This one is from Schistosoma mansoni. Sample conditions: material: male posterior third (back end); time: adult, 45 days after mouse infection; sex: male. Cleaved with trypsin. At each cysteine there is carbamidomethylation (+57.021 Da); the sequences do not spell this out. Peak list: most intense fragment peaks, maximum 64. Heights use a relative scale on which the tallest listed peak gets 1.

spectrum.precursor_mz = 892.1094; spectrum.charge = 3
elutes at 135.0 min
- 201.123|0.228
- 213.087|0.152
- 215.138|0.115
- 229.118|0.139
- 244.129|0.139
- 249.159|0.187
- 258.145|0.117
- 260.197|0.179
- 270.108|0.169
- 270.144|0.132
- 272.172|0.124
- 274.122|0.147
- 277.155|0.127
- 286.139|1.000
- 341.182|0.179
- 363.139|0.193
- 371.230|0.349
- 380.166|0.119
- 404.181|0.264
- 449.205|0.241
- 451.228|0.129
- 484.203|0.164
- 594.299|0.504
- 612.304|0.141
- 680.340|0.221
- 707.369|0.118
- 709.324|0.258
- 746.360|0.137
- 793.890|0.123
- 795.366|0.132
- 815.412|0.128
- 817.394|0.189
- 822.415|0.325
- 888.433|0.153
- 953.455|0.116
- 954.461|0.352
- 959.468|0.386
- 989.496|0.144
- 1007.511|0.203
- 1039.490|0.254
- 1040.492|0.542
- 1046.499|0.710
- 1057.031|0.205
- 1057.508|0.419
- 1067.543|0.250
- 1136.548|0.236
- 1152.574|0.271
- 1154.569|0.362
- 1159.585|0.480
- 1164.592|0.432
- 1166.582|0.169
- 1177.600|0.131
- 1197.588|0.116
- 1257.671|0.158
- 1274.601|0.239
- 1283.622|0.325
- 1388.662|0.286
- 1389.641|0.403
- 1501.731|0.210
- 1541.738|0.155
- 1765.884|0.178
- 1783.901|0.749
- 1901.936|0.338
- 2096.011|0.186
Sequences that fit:
1. IGDLYPDGVDKLNDISHLDQQYR: 98%
PTMs: none | Elemental formula: C117H180N32O40 | Mass error: +1.1 ppm | Matched intensity: 35% | Bonds covered: 12 of 22 | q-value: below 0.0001 | From protein: Dolichyl-diphosphooligosaccharide--protein glycosyltransferase subunit 1 (A0A3Q0KK07) | Observed mass: 2673.306 Da | Stretches of unproven order: I1-D3, L4-Y5, P6-D10, Q20-R23
Fragment ions: {"b(3)": 286.139, "y(8)": 1046.499, "y(4)": 594.299, "y(9)": 1159.585, "y(7)": 959.468, "y(6)": 822.415, "y(11)": 1388.662, "y(5)": 709.324, "internal GDLY": 449.205, "y(10)": 1274.601, "y(12)": 1501.731, "y(18) 2+": 1057.031, "y(18)-NH3": 2096.011, "internal PDG": 270.108, "internal PDGVD": 484.203, "y(13) 2+": 815.412, "a(3)": 258.145}